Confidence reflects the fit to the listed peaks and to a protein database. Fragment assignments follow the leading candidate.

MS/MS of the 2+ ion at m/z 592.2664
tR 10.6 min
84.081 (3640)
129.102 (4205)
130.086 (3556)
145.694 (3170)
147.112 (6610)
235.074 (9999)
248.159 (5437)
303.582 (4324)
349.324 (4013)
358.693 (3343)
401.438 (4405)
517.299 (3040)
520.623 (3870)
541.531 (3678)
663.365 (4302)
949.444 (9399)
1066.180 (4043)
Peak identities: 84.081 imm(K-NH3), 129.102 y1-H2O, 130.086 y1-NH3, 147.112 y1, 235.074 b2, 248.159 y2, 663.365 y6
Proposed sequence: M[Oxidation]SGDNSSQLTK
Certainty: strong, 90%
Competing matches: nothing close
PTMs: oxidation on M1
Molecular formula: C45H78N14O21S
Theoretical neutral mass: 1182.5187 Da
Matched intensity: 47%
Bonds covered: 4 of 10
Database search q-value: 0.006
Protein's organism: Bos taurus
Precursor neutral mass: 1182.518 Da
Order taken from the database: M1-S2, G3-N5, S6-L9

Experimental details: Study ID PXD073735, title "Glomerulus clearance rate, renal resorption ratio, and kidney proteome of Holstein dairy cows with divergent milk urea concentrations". Organism(s): Bos taurus. Conditions of this sample: strain: German Holstein; material: kidney cortex and medulla; medium: total mixed ration, 15% crude protein. Proteins were cut into peptides with trypsin. Instrument = Q Exactive HF.